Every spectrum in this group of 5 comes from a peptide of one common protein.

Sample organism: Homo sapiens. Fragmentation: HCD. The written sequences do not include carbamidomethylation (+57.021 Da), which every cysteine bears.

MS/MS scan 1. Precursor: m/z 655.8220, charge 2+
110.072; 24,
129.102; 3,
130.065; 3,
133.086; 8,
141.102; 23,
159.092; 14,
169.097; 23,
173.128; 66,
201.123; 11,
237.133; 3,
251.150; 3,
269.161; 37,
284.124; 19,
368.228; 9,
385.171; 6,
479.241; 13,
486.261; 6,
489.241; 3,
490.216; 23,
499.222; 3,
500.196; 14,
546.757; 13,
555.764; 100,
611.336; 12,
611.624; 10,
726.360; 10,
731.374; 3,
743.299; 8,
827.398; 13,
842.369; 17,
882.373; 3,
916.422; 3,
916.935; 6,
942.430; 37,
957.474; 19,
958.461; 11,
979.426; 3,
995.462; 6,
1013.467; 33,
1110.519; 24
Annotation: 555.764 y10++, 173.128 a2, 942.430 y8, 269.161 y2, 1013.467 y9, 110.072 Imm-H, 1110.519 y10, 141.102 PA-CO internal, 169.097 PA internal, 284.124 PAD internal, 500.196 PADTD internal, 159.092 Imm-W, 827.398 y7, 546.757 y10-H2O++, 201.123 b2, 726.360 y6, 368.228 y3, 995.462 y9-H2O, 385.171 PADT internal, 251.150 y2-H2O, 237.133 VH internal
Call: SLPADTDGWVHL
Reliability: very strong, 99%

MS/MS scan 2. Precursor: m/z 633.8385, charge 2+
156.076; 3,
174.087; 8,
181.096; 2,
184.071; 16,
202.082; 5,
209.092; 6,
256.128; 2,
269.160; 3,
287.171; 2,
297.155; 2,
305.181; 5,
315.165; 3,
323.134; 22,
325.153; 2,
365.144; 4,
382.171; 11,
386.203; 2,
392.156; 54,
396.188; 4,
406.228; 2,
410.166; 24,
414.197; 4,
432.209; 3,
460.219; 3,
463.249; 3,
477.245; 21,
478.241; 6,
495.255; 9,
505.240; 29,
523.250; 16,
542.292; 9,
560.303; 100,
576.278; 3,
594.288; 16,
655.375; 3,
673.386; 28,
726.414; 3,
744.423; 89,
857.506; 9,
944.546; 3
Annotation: 560.303 y6, 744.423 y8, 392.156 b4-H2O, 505.240 b5-H2O, 673.386 y7, 410.166 b4, 323.134 b3, 523.250 b5, 184.071 NS-H2O internal, 594.288 b6, 382.171 a4, 857.506 y9, 495.255 a5, 542.292 y6-H2O, 174.087 NS-CO internal, 209.092 b2, 305.181 y3, 202.082 NS internal, 414.197 PGTSA internal, 655.375 y7-H2O, 315.165 NSI internal, 726.414 y8-H2O, 576.278 b6-H2O, 463.249 y5, 944.546 y10, 297.155 NSI-H2O internal, 406.228 y4, 386.203 NSIA internal, 256.128 PGT internal, 181.096 a2, 287.171 y3-H2O
Call: [Gln->pyro-Glu]-QPNSIALPGTSAK
Reliability: very strong, 99%

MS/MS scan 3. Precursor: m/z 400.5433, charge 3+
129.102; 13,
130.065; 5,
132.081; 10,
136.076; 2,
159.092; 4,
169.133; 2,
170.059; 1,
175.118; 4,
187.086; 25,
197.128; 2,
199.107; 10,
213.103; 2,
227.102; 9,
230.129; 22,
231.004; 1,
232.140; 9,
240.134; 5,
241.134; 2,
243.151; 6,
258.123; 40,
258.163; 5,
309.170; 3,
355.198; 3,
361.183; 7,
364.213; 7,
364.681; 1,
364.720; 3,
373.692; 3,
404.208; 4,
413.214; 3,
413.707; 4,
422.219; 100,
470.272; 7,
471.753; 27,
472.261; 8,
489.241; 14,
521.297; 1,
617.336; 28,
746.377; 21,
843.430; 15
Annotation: 422.219 y7++, 258.123 b2, 617.336 y5, 471.753 y8++, 230.129 a2, 746.377 y6, 843.430 y7, 489.241 y4, 199.107 PE-CO internal, 227.102 PE internal, 232.140 y2, 361.183 y3, 159.092 Imm-W, 175.118 y1, 413.707 y7-NH3++, 309.170 y5++, 373.692 y6++, 413.214 y7-H2O++, 355.198 PEK internal, 169.133 VP-CO internal, 197.128 VP internal
Call: AWVPEKQEGR
Reliability: very strong, 99%

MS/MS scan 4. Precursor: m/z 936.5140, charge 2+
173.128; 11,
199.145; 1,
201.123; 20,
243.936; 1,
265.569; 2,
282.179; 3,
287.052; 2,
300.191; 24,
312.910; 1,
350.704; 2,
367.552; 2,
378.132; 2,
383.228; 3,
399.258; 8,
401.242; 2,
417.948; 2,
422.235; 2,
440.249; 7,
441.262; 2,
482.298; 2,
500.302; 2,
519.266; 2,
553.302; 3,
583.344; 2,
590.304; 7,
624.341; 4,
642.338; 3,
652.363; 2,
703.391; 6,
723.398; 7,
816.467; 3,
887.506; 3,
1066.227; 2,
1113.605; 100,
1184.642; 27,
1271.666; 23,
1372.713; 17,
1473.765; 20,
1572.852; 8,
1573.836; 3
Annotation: 1113.605 y10, 1184.642 y11, 300.191 b3, 1271.666 y12, 201.123 b2, 1473.765 y14, 1372.713 y13, 173.128 a2, 1572.852 y15, 399.258 b4, 590.304 y5, 703.391 y6, 282.179 b3-H2O, 887.506 y8, 816.467 y7, 519.266 y4, 583.344 b6-H2O, 482.298 b5-H2O, 500.302 b5, 199.145 VV internal
Call: TVVVTTSAPEALLASWAR
Reliability: very strong, 99%

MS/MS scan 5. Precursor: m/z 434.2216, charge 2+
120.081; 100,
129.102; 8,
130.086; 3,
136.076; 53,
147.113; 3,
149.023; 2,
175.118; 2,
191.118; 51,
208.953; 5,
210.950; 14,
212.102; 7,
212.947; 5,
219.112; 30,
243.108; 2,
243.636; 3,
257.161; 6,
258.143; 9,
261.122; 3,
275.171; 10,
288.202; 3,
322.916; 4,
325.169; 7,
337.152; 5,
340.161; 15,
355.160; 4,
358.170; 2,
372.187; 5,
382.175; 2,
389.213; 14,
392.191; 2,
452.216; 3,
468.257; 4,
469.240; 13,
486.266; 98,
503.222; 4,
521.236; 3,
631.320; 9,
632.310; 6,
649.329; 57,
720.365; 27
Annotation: 120.081 Imm-F, 486.266 y4, 649.329 y5, 136.076 Imm-Y, 191.118 a2, 219.112 b2, 720.365 y6, 340.161 PNQ internal, 389.213 y3, 469.240 y4-NH3, 275.171 y2, 258.143 y2-NH3, 129.102 y1-H2O, 212.102 PN internal, 325.169 y5++, 257.161 y2-H2O, 372.187 y3-NH3, 468.257 y4-H2O, 503.222 YPNQ internal, 243.636 y4++, 147.113 y1, 261.122 YP internal, 130.086 y1-NH3, 382.175 b3, 243.108 NQ internal
Call: FAYPNQK
Reliability: very strong, 99%

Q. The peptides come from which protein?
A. Developmental pluripotency-associated protein 4 (DPPA4, Q7L190).

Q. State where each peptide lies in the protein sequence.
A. QPNSIALPGTSAK (35-47), FAYPNQK (124-130), TVVVTTSAPEALLASWAR (191-208), SLPADTDGWVHL (237-248), AWVPEKQEGR (255-264).

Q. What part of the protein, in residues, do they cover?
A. Coverage: 60 of 304 residues, 20%.